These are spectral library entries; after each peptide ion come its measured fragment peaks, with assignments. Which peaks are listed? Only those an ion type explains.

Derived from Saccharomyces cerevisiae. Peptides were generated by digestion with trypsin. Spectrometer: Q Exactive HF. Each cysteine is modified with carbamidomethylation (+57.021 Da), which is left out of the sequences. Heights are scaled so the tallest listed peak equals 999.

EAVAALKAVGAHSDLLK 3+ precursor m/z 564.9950
1) 129.103, 999 y1-H2O
2) 130.086, 232 y1-NH3
3) 143.118, 204 internal-AV-CO
4) 147.113, 390 y1
5) 171.112, 280 internal-AV
6) 173.093, 328 a2
7) 183.076, 144 b2-H2O
8) 201.088, 404 b2
9) 242.150, 64 internal-AVA
10) 242.185, 92 y2-H2O
11) 256.166, 65 internal-AAL
12) 260.195, 68 y2
13) 282.144, 211 b3-H2O
14) 353.181, 73 b4-H2O
15) 575.337, 96 y5
16) 652.342, 66 b14-NH3++
17) 697.414, 86 y14++
18) 712.402, 86 y6
19) 840.455, 374 y8
20) 939.535, 149 y9
21) 1010.551, 420 y10
Chance of being right: 0.99

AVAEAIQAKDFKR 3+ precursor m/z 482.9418
1) 101.071, 35 imm. Q
2) 102.056, 82 imm. E
3) 120.081, 180 imm. F
4) 143.118, 999 a2
5) 171.113, 430 b2
6) 173.093, 150 internal-AE-CO
7) 175.120, 232 y1
8) 201.087, 332 internal-AE
9) 242.150, 91 b3
10) 272.125, 386 internal-AEA
11) 438.243, 107 y7-NH3++
12) 450.281, 201 y3
13) 503.293, 39 y8++
14) 565.313, 137 y4
15) 693.403, 144 y5
16) 764.443, 398 y6
17) 875.477, 198 y7-NH3
18) 892.499, 580 y7
19) 1005.582, 66 y8
Chance of being right: 0.99